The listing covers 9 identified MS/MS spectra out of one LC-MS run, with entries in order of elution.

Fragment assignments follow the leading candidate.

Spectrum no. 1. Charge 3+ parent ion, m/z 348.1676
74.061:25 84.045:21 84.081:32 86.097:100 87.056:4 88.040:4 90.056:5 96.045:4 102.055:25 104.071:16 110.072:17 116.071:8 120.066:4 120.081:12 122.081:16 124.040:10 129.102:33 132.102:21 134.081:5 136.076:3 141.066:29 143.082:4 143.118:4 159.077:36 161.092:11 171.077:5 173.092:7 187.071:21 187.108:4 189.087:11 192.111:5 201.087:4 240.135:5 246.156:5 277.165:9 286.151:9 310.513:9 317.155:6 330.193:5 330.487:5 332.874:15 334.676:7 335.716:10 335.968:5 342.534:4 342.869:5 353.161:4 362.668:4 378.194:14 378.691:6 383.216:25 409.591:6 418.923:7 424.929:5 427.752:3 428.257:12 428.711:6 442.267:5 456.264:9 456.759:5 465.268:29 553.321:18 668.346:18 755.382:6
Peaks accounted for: 90.056 = y1, 246.156 = y2, 383.216 = y3, 192.111 = y3 2+, 553.321 = y5, 277.165 = y5 2+, 668.346 = y6, 334.676 = y6 2+, 755.382 = y7, 378.194 = y7 2+, 428.711 = y8 2+, 187.071 = b2, 159.077 = a2, 74.061 = imm. T, 84.045 = imm. E-H2O, 86.097 = imm. L/I, 88.040 = imm. D, 102.055 = imm. E, 110.072 = imm. H
Match: GETSDGIHRA
Certainty: almost certain
PTMs: none; Molecular formula: C41H67N15O17; Intensity explained: 47%; Taxon: Homo sapiens

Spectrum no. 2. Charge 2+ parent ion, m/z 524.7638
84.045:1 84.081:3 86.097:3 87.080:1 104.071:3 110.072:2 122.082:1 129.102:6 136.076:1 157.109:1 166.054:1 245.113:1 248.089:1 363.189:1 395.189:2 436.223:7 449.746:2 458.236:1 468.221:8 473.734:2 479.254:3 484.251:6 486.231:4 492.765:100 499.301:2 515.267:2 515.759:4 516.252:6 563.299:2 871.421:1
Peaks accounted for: 563.299 = y4, 486.231 = b4, 395.189 = b6 2+, 499.301 = y4-CH4SO, 468.221 = b4-H2O, 458.236 = a4, 492.765 = precursor-CH4SO 2+, 515.759 = precursor-H2O 2+, 516.252 = precursor-NH3 2+, 84.045 = imm. E-H2O, 86.097 = imm. L/I
Match: REAEM[+15.9949]RQL
Certainty: highly likely
PTMs: oxidation on M5; Molecular formula: C41H73N15O15S; Intensity explained: 75%; Taxon: Homo sapiens

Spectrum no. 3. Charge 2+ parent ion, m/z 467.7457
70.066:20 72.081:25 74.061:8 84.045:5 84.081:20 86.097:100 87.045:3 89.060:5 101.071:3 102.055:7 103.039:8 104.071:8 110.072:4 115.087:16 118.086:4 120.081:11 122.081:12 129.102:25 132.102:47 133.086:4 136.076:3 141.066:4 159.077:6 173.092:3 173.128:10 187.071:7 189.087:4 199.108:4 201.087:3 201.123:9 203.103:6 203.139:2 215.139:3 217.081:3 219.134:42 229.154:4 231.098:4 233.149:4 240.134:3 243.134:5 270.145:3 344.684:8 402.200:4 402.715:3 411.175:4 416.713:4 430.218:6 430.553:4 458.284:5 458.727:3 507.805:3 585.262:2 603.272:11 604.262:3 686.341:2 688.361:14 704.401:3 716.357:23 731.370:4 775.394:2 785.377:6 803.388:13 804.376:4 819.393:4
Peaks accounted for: 132.102 = y1, 219.134 = y2, 704.401 = y6, 231.098 = b2, 603.272 = b5, 716.357 = b6, 803.388 = b7, 402.200 = b7 2+, 201.123 = y2-H2O, 585.262 = b5-H2O, 785.377 = b7-H2O, 74.061 = a1, 203.103 = a2, 688.361 = a6, 775.394 = a7, 189.087 = ES-CO internal, 217.081 = ES internal, 84.045 = imm. E-H2O, 86.097 = imm. L/I, 102.055 = imm. E
Match: TERESISL
Certainty: almost certain
PTMs: none; Molecular formula: C38H67N11O16; Intensity explained: 51%; Taxon: Homo sapiens

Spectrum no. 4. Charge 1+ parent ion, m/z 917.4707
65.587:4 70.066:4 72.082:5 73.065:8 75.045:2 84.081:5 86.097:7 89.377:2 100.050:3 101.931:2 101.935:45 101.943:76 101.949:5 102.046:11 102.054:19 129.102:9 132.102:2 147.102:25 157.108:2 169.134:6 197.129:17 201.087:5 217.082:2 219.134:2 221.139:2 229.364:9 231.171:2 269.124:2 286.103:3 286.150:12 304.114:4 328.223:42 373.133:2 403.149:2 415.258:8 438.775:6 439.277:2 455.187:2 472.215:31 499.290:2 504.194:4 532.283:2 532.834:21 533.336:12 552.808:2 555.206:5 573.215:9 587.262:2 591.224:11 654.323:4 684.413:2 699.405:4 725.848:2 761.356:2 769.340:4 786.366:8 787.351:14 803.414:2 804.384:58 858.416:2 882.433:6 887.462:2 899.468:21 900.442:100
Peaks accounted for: 132.102 = y1, 219.134 = y2, 761.356 = y8, 286.150 = b2, 472.215 = b4, 786.366 = b8, 455.187 = b4-NH3, 769.340 = b8-NH3, 899.468 = precursor-H2O, 900.442 = precursor-NH3, 373.133 = EGEG internal, 86.097 = imm. L/I, 102.054 = imm. E
Match: REGEGGLSL
Certainty: almost certain
PTMs: none; Molecular formula: C37H64N12O15; Intensity explained: 30%; Taxon: Homo sapiens
Probably co-isolated: AESDTSPVL/1 at m/z 918.44, with 201.087 = b2, 231.171 = y2, 328.223 = y3, 504.194 = b5, 591.224 = b6, 787.351 = b8

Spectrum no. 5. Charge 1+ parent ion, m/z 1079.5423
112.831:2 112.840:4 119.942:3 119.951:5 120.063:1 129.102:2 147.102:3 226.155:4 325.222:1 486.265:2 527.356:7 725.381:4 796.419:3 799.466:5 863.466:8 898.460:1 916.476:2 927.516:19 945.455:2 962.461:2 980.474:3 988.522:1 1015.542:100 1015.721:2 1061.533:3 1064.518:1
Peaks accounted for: 863.466 = y7, 486.265 = b4, 962.461 = b8, 799.466 = y7-CH4SO, 898.460 = b8-CH4SO, 1015.542 = precursor-CH4SO, 1061.533 = precursor-H2O
Match: SELRSM[+15.9949]LEV
Certainty: highly likely
PTMs: oxidation on M6; Molecular formula: C44H78N12O17S; Intensity explained: 64%; Taxon: Homo sapiens

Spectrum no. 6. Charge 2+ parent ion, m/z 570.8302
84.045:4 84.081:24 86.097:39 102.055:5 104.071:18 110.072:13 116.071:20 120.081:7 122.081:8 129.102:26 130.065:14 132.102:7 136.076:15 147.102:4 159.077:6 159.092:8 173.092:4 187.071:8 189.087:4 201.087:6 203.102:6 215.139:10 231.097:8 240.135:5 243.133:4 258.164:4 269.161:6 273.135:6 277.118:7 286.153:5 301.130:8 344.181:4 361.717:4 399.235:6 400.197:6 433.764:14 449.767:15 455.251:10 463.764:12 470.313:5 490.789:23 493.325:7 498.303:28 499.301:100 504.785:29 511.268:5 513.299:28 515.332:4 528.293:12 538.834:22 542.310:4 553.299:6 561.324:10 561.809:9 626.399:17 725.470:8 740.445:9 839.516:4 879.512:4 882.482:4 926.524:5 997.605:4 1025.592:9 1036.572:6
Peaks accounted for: 116.071 = y1, 215.139 = y2, 286.153 = b2, 399.235 = b3, 498.303 = b4, 626.399 = b5, 740.445 = b6, 926.524 = b7, 463.764 = b7 2+, 1025.592 = b8, 513.299 = b8 2+, 361.717 = b6-H2O 2+, 455.251 = b7-NH3 2+, 504.785 = b8-NH3 2+, 400.197 = NWV internal, 528.293 = VKNW internal, 84.045 = imm. E-H2O, 84.081 = imm. K-NH3, 86.097 = imm. L/I, 102.055 = imm. E, 159.092 = imm. W
Match: RELVKNWVP
Certainty: almost certain
PTMs: none; Molecular formula: C53H85N15O13; Intensity explained: 39%; Taxon: Homo sapiens

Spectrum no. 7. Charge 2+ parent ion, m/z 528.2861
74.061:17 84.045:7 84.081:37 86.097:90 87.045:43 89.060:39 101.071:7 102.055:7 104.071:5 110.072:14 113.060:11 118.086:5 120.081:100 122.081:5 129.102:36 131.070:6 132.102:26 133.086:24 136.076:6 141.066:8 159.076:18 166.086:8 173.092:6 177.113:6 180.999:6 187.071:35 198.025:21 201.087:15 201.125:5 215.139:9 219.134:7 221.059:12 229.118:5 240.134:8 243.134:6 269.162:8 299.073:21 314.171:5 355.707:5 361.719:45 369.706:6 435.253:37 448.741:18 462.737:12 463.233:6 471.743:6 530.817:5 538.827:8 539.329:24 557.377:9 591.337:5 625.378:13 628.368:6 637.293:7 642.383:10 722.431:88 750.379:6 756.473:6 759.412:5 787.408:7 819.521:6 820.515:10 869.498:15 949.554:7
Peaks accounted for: 132.102 = y1, 269.162 = y2, 625.378 = y5, 722.431 = y6, 361.719 = y6 2+, 869.498 = y7, 435.253 = y7 2+, 187.071 = b2, 787.408 = b7, 462.737 = b8 2+, 159.076 = a2, 759.412 = a7, 591.337 = PSRIH internal, 84.045 = imm. E-H2O, 86.097 = imm. L/I, 102.055 = imm. E, 110.072 = imm. H, 120.081 = imm. F
Match: GEFPSRIHL
Certainty: almost certain
PTMs: none; Molecular formula: C48H74N14O13; Intensity explained: 50%; Taxon: Homo sapiens

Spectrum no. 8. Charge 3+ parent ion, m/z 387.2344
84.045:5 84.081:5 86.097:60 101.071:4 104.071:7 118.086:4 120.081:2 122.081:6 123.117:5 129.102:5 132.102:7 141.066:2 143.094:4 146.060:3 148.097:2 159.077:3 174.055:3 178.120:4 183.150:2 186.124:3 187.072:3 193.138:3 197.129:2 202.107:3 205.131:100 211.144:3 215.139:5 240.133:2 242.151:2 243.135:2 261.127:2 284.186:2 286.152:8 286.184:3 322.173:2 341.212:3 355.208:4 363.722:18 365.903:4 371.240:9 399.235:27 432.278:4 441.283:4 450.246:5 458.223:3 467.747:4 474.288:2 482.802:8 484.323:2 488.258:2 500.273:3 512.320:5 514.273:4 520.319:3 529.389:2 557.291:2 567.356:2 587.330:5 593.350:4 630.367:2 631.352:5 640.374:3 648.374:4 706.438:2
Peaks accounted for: 132.102 = y1, 520.319 = y4, 648.374 = y5, 286.152 = b2, 399.235 = b3, 512.320 = b4, 640.374 = b5, 441.283 = b7 2+, 215.139 = y2-CH4SO, 261.127 = y2-H2O, 631.352 = y5-NH3, 432.278 = b7-H2O 2+, 371.240 = a3, 484.323 = a4, 365.903 = precursor-CH4SO 3+, 84.045 = imm. E-H2O, 84.081 = imm. K-NH3, 86.097 = imm. L/I, 101.071 = imm. Q
Match: REIIQKLM[+15.9949]L
Certainty: almost certain
PTMs: oxidation on M8; Molecular formula: C51H94N14O14S; Intensity explained: 39%; Taxon: Homo sapiens

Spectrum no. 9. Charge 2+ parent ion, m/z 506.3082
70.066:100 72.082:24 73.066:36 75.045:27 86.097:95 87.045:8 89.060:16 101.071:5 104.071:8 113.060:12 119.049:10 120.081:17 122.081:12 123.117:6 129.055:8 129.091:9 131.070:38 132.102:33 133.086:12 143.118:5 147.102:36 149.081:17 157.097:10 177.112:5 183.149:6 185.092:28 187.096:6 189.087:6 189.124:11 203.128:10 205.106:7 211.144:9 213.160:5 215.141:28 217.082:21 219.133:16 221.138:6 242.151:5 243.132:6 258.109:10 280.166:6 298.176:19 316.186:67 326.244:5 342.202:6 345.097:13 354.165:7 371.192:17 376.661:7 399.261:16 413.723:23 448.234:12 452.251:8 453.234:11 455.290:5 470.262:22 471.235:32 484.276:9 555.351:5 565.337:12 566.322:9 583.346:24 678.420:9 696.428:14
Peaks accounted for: 132.102 = y1, 219.133 = y2, 316.186 = y3, 258.109 = b2, 371.192 = b3, 470.262 = b4, 583.346 = b5, 696.428 = b6, 298.176 = y3-H2O, 354.165 = b3-NH3, 452.251 = b4-H2O, 453.234 = b4-NH3, 565.337 = b5-H2O, 566.322 = b5-NH3, 678.420 = b6-H2O, 101.071 = a1, 555.351 = a5, 157.097 = PS-CO internal, 183.149 = LP-CO internal, 185.092 = PS internal, 211.144 = LP internal, 213.160 = IV internal, 215.141 = EI-CO internal, 243.132 = EI internal, 326.244 = IVI internal, 342.202 = EIV internal, 455.290 = EIVI internal, 70.066 = imm. P, 72.082 = imm. V, 86.097 = imm. L/I
Match: QEIVILPSL
Certainty: almost certain
PTMs: none; Molecular formula: C47H82N10O14; Intensity explained: 57%; Taxon: Homo sapiens

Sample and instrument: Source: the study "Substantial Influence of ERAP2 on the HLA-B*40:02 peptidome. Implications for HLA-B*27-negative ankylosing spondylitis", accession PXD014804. In terms of species, the sample is from Homo sapiens. Sample details: strain: HMy2.C1R transfected with HLA-B*40:02; material: B lymphoblastoid cells; extract: HLA class I-bound peptides (W6/32 immunoaffinity, acid elution). The peptides were measured without protease digestion. Fragmentation by HCD; spectra measured on Q Exactive.